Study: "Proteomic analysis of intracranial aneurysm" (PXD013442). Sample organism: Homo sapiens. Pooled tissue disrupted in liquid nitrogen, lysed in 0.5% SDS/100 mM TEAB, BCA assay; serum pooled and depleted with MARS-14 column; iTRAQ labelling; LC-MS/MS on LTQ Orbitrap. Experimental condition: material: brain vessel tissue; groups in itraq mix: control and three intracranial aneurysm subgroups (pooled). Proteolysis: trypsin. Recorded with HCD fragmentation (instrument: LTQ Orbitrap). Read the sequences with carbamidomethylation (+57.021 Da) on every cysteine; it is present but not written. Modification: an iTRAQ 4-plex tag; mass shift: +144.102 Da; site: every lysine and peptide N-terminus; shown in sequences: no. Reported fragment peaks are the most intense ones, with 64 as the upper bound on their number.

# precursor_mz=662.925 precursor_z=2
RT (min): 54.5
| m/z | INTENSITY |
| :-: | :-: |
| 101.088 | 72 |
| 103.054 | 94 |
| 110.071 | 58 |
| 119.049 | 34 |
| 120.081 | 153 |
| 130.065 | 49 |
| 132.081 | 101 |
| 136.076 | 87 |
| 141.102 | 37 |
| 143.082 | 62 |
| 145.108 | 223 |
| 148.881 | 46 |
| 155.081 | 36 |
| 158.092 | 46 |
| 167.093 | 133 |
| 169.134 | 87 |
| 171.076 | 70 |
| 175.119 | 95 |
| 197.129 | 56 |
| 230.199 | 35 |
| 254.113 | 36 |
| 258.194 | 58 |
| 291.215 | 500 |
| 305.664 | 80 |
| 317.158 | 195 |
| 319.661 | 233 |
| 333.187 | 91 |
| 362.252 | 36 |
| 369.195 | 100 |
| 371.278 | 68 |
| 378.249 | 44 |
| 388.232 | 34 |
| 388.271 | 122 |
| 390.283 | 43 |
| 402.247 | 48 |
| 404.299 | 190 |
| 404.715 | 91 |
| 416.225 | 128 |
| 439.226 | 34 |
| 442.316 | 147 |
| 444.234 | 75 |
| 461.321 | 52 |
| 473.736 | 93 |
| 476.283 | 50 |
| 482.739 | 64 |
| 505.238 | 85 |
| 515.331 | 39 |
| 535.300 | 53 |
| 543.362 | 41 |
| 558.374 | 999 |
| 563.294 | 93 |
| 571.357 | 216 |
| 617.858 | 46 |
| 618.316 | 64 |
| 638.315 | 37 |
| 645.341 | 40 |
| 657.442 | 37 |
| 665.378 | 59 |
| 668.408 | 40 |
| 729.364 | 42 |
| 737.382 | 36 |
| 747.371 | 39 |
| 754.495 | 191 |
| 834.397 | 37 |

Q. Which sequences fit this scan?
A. LLAEPVPGIK (confidence 0.99)

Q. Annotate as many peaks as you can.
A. 291.22 y1 | 404.30 y2 | 461.32 y3 | 558.37 y4 | 657.44 y5 | 754.50 y6 | 258.19 b1 | 371.28 b2 | 442.32 b3 | 571.36 b4 | 668.41 b5 | 230.20 a1 | 543.36 a4 | 145.11 intact tag

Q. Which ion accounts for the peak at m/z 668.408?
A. The peak at m/z 668.408 is b5: the first 5 residues (LLAEP), charge 1+.